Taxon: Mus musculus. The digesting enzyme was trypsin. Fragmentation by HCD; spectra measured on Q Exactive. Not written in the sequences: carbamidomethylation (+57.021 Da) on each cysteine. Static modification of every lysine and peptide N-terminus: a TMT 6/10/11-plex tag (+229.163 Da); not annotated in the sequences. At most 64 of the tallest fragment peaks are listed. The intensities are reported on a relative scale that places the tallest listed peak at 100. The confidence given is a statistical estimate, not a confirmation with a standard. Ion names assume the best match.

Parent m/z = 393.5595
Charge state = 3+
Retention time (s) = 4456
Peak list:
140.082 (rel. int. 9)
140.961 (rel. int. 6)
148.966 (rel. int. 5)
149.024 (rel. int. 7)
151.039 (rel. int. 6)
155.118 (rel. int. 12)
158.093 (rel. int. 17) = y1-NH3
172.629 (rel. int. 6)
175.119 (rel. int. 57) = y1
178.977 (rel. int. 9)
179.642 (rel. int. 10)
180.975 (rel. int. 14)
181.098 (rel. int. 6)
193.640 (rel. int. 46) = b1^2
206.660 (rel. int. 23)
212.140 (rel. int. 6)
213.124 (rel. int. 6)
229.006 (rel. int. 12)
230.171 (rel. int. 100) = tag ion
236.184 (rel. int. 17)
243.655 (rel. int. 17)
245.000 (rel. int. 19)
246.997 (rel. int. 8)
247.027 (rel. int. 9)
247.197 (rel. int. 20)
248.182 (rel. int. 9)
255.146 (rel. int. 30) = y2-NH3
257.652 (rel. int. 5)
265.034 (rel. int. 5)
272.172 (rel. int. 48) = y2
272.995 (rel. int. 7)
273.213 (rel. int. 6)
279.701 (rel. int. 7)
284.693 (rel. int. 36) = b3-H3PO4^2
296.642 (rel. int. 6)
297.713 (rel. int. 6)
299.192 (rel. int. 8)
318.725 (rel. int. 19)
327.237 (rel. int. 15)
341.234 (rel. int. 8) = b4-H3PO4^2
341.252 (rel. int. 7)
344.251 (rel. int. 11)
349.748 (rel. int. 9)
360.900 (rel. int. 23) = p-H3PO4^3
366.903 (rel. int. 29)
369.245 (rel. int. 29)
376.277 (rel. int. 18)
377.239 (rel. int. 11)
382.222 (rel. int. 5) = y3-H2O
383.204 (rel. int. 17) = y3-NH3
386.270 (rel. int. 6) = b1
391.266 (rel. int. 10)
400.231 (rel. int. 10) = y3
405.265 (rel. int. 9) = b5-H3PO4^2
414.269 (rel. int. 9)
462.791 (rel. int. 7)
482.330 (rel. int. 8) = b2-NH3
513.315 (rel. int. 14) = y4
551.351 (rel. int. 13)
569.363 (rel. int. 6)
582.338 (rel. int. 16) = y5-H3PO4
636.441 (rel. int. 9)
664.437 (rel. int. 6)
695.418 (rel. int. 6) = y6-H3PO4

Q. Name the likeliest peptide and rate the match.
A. RLS(+79.97)LQPR (almost certain, 99%)

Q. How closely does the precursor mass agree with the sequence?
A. +2.6 ppm, based on a calculated m/z of 393.5585.

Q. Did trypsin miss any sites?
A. Number missed: 1, directly after R1.